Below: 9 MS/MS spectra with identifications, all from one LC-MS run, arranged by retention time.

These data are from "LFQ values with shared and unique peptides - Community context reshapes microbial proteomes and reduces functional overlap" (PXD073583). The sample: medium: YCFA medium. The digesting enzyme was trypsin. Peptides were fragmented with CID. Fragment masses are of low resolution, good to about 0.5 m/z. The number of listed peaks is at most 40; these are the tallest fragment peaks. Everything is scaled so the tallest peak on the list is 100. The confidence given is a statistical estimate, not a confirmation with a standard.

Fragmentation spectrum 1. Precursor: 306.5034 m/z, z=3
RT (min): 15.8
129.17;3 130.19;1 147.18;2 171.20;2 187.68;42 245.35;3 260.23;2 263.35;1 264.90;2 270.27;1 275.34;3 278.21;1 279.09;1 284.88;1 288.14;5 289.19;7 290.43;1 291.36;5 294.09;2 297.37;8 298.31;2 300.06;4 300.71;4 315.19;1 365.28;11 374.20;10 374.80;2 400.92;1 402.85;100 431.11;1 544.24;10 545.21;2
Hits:
1. LGEEDVKK: 99%
Mods: none
Monoisotopic mass: 916.4866 Da
Precursor mass error: +2.0 ppm
Intensity explained: 77%
Order taken from the database: none
Identified fragments:
147.18  y1
275.34  y2
187.68  y3++
245.35  y4++
402.85  y7++
171.20  b2
300.06  b3
544.24  b5
365.28  y6-H2O++
374.20  y3 or y6++
545.21  b5 13C

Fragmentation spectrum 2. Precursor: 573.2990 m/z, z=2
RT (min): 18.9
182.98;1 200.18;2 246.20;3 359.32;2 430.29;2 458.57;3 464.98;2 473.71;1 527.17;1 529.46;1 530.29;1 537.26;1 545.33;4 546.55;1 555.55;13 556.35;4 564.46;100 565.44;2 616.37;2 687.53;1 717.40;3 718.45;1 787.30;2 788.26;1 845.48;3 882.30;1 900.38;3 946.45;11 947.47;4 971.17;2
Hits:
1. AQTQTADAIAR: 99%
Mods: none
Monoisotopic mass: 1144.5836 Da
Precursor mass error: -0.2 ppm
Intensity explained: 78%
Order taken from the database: A1-Q2, A8-I9, A10-R11
Identified fragments:
246.20  y2
430.29  y4
545.33  y5
616.37  y6
717.40  y7
845.48  y8
946.45  y9
200.18  b2
530.29  b5
900.38  b9
564.46  prec-H2O++
718.45  y7 13C
947.47  y9 13C

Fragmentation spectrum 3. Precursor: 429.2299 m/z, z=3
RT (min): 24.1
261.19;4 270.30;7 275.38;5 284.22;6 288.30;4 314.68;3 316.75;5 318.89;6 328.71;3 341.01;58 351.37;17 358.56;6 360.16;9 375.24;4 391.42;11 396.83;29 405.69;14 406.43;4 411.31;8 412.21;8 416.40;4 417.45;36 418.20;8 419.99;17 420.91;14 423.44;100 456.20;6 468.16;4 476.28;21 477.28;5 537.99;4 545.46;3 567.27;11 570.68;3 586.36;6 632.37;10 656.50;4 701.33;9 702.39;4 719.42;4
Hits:
1. THAASVGSVTIDK: 98%
Mods: none
Monoisotopic mass: 1284.6674 Da
Precursor mass error: +0.4 ppm
Intensity explained: 47%
Order taken from the database: T1-S5, G7-V9, I11-K13
Identified fragments:
375.24  y3
476.28  y4
719.42  y7
360.16  y7++
468.16  b5
567.27  b6
284.22  b6++
405.69  b9++
456.20  b10++
351.37  y7-H2O++
396.83  b9-H2O++
423.44  prec-H2O+++
477.28  y4 13C

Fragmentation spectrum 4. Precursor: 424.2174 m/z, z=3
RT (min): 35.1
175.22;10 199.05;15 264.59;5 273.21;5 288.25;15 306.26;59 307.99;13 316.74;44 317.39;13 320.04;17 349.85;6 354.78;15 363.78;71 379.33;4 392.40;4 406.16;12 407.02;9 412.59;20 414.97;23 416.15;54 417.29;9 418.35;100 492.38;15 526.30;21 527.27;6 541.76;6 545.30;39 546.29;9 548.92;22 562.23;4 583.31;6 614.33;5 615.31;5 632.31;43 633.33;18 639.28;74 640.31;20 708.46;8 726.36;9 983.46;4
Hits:
1. (pyro)-QREEISEQIR: 99%
Mods: cyclisation to pyroglutamate on the N-terminus
Monoisotopic mass: 1269.6313 Da
Precursor mass error: -0.8 ppm
Intensity explained: 77%
Order taken from the database: Q1-E3
Identified fragments:
175.22  y1
288.25  y2
416.15  y3
545.30  y4
273.21  y4++
632.31  y5
316.74  y5++
199.05  b3++
526.30  b4
639.28  b5
320.04  b5++
726.36  b6
363.78  b6++
983.46  b8
492.38  b8++
548.92  b9++
614.33  y5-H2O
379.33  b3-H2O
708.46  b6-H2O
354.78  b6-H2O++
418.35  prec-H2O+++
417.29  y3 13C
546.29  y4 13C
633.33  y5 13C
640.31  b5 13C

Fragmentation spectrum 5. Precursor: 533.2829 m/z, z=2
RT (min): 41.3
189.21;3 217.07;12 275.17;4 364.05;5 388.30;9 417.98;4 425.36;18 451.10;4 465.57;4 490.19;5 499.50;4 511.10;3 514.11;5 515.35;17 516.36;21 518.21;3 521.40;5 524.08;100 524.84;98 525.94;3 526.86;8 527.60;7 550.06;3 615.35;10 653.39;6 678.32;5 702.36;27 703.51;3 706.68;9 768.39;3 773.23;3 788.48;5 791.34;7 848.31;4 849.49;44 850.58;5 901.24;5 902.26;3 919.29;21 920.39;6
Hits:
1. TDFSVQIQK: 99%
Mods: none
Monoisotopic mass: 1064.5502 Da
Precursor mass error: +1.0 ppm
Intensity explained: 60%
Order taken from the database: T1-D2
Identified fragments:
275.17  y2
388.30  y3
516.36  y4
615.35  y5
702.36  y6
849.49  y7
425.36  y7++
217.07  b2
364.05  b3
451.10  b4
678.32  b6
791.34  b7
919.29  b8
189.21  a2
524.08  prec-H2O++
703.51  y6 13C
850.58  y7 13C
920.39  b8 13C

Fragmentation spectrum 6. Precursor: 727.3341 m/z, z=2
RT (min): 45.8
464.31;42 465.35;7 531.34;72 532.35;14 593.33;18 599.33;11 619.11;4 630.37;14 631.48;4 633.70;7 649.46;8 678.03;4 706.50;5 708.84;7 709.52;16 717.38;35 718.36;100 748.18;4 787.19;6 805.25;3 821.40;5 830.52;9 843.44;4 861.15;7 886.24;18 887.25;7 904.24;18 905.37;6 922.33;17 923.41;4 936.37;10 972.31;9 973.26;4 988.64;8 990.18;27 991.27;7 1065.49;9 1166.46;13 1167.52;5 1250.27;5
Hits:
1. VGMTEDDIEPYGK: 90%
Mods: none
Monoisotopic mass: 1452.6443 Da
Precursor mass error: +6.5 ppm
Intensity explained: 49%
Order taken from the database: P10-K13
Identified fragments:
464.31  y4
593.33  y5
706.50  y6
821.40  y7
936.37  y8
1065.49  y9
1166.46  y10
649.46  y11++
678.03  y12++
748.18  b7
990.18  b9
843.44  b8-H2O
972.31  b9-H2O
718.36  prec-H2O++
465.35  y4 13C
973.26  b9-H2O 13C
991.27  b9 13C
1167.52  y10 13C

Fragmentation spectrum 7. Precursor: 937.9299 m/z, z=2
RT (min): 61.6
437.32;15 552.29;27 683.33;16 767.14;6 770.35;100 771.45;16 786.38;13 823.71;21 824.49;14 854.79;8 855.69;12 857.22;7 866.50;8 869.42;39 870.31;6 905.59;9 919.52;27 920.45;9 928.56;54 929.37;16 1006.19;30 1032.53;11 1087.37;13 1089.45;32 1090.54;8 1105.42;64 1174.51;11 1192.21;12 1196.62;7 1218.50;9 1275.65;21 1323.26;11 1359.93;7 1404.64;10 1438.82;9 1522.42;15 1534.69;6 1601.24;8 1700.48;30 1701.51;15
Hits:
1. VEIEEGEGYVSMDYVR: 99%
Mods: none
Monoisotopic mass: 1873.8404 Da
Precursor mass error: +2.6 ppm
Intensity explained: 68%
Order taken from the database: V1-I3, Y14-R16
Identified fragments:
437.32  y3
552.29  y4
683.33  y5
770.35  y6
869.42  y7
1032.53  y8
1089.45  y9
1218.50  y10
1275.65  y11
1404.64  y12
767.14  y13++
786.38  b7
1006.19  b9
1105.42  b10
1438.82  b13
1087.37  b10-H2O
1174.51  b11-H2O
928.56  prec-H2O++
771.45  y6 13C
870.31  y7 13C
1090.54  y9 13C

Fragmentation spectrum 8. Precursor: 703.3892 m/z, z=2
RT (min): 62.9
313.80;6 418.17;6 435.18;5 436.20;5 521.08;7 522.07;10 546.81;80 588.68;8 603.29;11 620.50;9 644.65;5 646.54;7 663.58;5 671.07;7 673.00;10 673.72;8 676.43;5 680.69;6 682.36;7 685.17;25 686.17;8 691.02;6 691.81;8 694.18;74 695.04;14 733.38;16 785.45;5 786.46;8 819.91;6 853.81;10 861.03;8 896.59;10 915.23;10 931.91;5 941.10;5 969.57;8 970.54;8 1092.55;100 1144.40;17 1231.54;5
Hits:
1. SLIPYVIEQTSR: 99%
Mods: none
Monoisotopic mass: 1404.7613 Da
Precursor mass error: +1.8 ppm
Intensity explained: 58%
Order taken from the database: S1-I3, P4-V6, Q9-T10
Identified fragments:
620.50  y5
733.38  y6
1092.55  y9
546.81  y9++
786.46  b7
915.23  b8
1144.40  b10
1231.54  b11
603.29  y5-NH3 or y10++
694.18  prec-H2O++

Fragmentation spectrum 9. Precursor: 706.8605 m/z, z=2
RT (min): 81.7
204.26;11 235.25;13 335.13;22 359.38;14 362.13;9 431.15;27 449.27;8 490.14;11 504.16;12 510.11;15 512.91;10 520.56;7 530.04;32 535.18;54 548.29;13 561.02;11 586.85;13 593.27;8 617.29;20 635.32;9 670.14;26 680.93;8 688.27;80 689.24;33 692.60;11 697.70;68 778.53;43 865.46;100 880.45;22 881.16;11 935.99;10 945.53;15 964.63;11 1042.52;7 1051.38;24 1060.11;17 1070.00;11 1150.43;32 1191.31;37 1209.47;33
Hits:
1. YVVSVSAGDSLMGK: 99%
Mods: none
Monoisotopic mass: 1411.7017 Da
Precursor mass error: +3.3 ppm
Intensity explained: 70%
Order taken from the database: Y1-V2, A7-D9, S10-L11, G13-K14
Identified fragments:
204.26  y2
335.13  y3
535.18  y5
778.53  y8
865.46  y9
964.63  y10
1051.38  y11
1150.43  y12
362.13  b3
449.27  b4
548.29  b5
635.32  b6
1209.47  b12
530.04  b5-H2O
617.29  b6-H2O
688.27  b7-H2O
235.25  a2
431.15  b4-H2O or y4-NH3
697.70  prec-H2O++
689.24  b7-H2O 13C